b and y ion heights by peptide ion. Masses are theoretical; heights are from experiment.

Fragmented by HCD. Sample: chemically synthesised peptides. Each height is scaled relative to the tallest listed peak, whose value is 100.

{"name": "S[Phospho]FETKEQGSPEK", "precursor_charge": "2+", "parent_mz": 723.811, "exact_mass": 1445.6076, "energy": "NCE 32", "ions": [
  {"mz": 147.113, "RelativeIntensity": 32, "label": "y1+"},
  {"mz": 276.155, "RelativeIntensity": 8, "label": "y2+"},
  {"mz": 315.074, "RelativeIntensity": 5, "label": "b2+"},
  {"mz": 373.208, "RelativeIntensity": 88, "label": "y3+"},
  {"mz": 451.733, "RelativeIntensity": 5, "label": "y8++"},
  {"mz": 460.240, "RelativeIntensity": 15, "label": "y4+"},
  {"mz": 502.256, "RelativeIntensity": 28, "label": "y9++"},
  {"mz": 517.262, "RelativeIntensity": 28, "label": "y5+"},
  {"mz": 566.778, "RelativeIntensity": 20, "label": "y10++"},
  {"mz": 640.312, "RelativeIntensity": 28, "label": "y11++"},
  {"mz": 645.320, "RelativeIntensity": 30, "label": "y6+"},
  {"mz": 774.363, "RelativeIntensity": 61, "label": "y7+"},
  {"mz": 902.458, "RelativeIntensity": 36, "label": "y8+"},
  {"mz": 1003.505, "RelativeIntensity": 100, "label": "y9+"},
  {"mz": 1132.548, "RelativeIntensity": 22, "label": "y10+"}
]}

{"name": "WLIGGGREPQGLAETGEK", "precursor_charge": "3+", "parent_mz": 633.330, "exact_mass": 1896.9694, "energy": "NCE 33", "ions": [
  {"mz": 147.113, "RelativeIntensity": 10, "label": "y1+"},
  {"mz": 276.155, "RelativeIntensity": 3, "label": "y2+"},
  {"mz": 300.171, "RelativeIntensity": 33, "label": "b2+"},
  {"mz": 333.177, "RelativeIntensity": 11, "label": "y3+"},
  {"mz": 413.255, "RelativeIntensity": 2, "label": "b3+"},
  {"mz": 434.225, "RelativeIntensity": 19, "label": "y4+"},
  {"mz": 563.267, "RelativeIntensity": 5, "label": "y5+"},
  {"mz": 634.304, "RelativeIntensity": 14, "label": "y6+"},
  {"mz": 686.347, "RelativeIntensity": 2, "label": "y13++"},
  {"mz": 714.857, "RelativeIntensity": 10, "label": "y14++"},
  {"mz": 743.368, "RelativeIntensity": 69, "label": "y15++"},
  {"mz": 799.910, "RelativeIntensity": 100, "label": "y16++"},
  {"mz": 804.410, "RelativeIntensity": 7, "label": "y8+"},
  {"mz": 856.452, "RelativeIntensity": 24, "label": "y17++"},
  {"mz": 1029.521, "RelativeIntensity": 7, "label": "y10+"}
]}

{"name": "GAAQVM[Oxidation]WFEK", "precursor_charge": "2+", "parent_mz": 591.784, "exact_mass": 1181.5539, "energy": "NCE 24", "ions": [
  {"mz": 129.066, "RelativeIntensity": 23, "label": "b2+"},
  {"mz": 147.113, "RelativeIntensity": 20, "label": "y1+"},
  {"mz": 200.103, "RelativeIntensity": 68, "label": "b3+"},
  {"mz": 276.155, "RelativeIntensity": 18, "label": "y2+"},
  {"mz": 328.162, "RelativeIntensity": 24, "label": "b4+"},
  {"mz": 378.673, "RelativeIntensity": 2, "label": "y5++"},
  {"mz": 423.224, "RelativeIntensity": 19, "label": "y3+"},
  {"mz": 427.230, "RelativeIntensity": 16, "label": "b5+"},
  {"mz": 428.207, "RelativeIntensity": 3, "label": "y6++"},
  {"mz": 492.236, "RelativeIntensity": 27, "label": "y7++"},
  {"mz": 527.755, "RelativeIntensity": 71, "label": "y8++"},
  {"mz": 563.273, "RelativeIntensity": 5, "label": "y9++"},
  {"mz": 574.265, "RelativeIntensity": 22, "label": "b6+"},
  {"mz": 609.303, "RelativeIntensity": 32, "label": "y4+"},
  {"mz": 756.339, "RelativeIntensity": 77, "label": "y5+"},
  {"mz": 760.345, "RelativeIntensity": 6, "label": "b7+"},
  {"mz": 855.407, "RelativeIntensity": 100, "label": "y6+"},
  {"mz": 907.413, "RelativeIntensity": 6, "label": "b8+"},
  {"mz": 983.466, "RelativeIntensity": 34, "label": "y7+"},
  {"mz": 1036.456, "RelativeIntensity": 7, "label": "b9+"},
  {"mz": 1054.503, "RelativeIntensity": 20, "label": "y8+"}
]}